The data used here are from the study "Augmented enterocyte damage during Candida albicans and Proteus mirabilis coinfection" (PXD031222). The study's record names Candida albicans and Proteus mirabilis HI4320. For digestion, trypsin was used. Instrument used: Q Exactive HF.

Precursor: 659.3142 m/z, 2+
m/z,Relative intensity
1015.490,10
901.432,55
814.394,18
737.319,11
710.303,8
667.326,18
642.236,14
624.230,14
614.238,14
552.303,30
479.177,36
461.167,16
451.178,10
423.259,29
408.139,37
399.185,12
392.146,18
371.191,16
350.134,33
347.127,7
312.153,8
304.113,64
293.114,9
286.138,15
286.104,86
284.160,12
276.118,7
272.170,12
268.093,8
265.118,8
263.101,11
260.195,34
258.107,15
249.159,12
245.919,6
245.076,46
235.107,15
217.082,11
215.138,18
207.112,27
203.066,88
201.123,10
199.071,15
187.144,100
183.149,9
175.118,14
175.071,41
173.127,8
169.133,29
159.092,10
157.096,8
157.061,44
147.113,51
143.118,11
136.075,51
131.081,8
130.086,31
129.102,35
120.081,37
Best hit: SDTISFDEYLK
Estimated probability: 99%
Competing matches: none
Modifications: none
Formula: C59H88N12O22
Theoretical neutral mass: 1316.6136 Da
Error: +0.2 ppm
Residues the ladder does not order: S1-D2
Annotation:
120.081 → imm. F
129.102 → y1-H2O
130.086 → y1-NH3
136.075 → imm. Y
147.113 → y1
173.127 → int(IS-CO)
175.071 → a2
187.144 → int(TI-CO)
199.071 → int(DT-H2O)
201.123 → int(IS)
203.066 → b2
207.112 → int(SF-CO)
215.138 → int(TI)
217.082 → int(DT)
235.107 → int(SF)
245.076 → int(DE)
260.195 → y2
263.101 → int(FD)
265.118 → int(EY-CO)
276.118 → a3
286.104 → b3-H2O
293.114 → int(EY)
304.113 → b3
350.134 → int(SFD)
392.146 → int(FDE)
399.185 → b4-H2O
408.139 → int(DEY)
423.259 → y3
479.177 → int(SFDE)
552.303 → y4
667.326 → y5
814.394 → y6
901.432 → y7